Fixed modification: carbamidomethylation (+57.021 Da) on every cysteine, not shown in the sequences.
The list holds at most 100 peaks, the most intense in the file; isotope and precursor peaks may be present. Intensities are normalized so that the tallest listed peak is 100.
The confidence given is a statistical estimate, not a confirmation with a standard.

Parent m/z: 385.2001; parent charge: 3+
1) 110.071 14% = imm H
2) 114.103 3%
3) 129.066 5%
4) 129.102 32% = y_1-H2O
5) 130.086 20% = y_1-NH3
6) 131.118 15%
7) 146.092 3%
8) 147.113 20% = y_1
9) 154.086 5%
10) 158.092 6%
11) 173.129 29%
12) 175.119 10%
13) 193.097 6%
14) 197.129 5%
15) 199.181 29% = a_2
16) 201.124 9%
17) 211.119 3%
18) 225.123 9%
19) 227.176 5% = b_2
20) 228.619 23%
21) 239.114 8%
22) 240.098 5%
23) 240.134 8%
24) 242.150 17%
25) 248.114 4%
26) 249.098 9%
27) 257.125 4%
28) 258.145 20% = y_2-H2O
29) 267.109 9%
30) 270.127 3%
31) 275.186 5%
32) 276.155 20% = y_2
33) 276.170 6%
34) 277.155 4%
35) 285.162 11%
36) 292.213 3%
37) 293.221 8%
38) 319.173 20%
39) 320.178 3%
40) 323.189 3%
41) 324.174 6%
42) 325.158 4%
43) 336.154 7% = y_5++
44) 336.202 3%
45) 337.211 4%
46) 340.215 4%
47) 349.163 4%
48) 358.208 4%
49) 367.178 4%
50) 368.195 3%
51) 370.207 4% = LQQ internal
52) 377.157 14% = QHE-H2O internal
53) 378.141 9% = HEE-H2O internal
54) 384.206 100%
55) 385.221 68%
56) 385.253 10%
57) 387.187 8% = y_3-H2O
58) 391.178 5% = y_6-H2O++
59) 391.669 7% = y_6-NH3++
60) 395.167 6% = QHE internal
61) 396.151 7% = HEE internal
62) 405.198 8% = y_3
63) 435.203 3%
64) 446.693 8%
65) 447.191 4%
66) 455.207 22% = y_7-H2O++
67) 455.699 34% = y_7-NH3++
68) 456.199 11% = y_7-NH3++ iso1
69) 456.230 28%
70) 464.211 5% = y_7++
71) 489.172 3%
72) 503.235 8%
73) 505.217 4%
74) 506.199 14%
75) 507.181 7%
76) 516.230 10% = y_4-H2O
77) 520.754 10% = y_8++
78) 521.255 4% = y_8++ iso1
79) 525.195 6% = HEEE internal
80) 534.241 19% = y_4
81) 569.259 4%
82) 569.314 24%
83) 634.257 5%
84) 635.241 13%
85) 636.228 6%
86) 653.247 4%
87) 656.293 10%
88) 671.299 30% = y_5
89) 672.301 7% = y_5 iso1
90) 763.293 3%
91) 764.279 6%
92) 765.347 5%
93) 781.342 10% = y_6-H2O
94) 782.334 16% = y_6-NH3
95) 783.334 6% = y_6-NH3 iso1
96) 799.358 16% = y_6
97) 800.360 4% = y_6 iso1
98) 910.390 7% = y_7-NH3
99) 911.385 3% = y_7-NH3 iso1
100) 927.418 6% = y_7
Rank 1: ILQQHEEEK
Reliability: 99%
PTMs: none
Formula: C49H80N14O18
Monoisotopic mass: 1152.5775 Da
Intensity explained: 42%
Bonds covered: 8 of 8
From protein: Coiled-coil domain-containing protein 69 (CCDC69, A6NI79)
Species: Homo sapiens
Order taken from the database: none

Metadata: Species: Homo sapiens. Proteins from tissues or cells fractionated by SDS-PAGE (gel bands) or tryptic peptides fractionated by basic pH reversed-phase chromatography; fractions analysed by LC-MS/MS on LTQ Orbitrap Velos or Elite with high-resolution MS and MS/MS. The sample: clinical group: histologically normal; time: adult; material: urinary bladder; extract: basic reversed-phase peptide fractionation; method: basic reversed-phase fractionation, LTQ Orbitrap Elite; fraction: 22. The protease here was trypsin. Tandem mass spectra were obtained by HCD.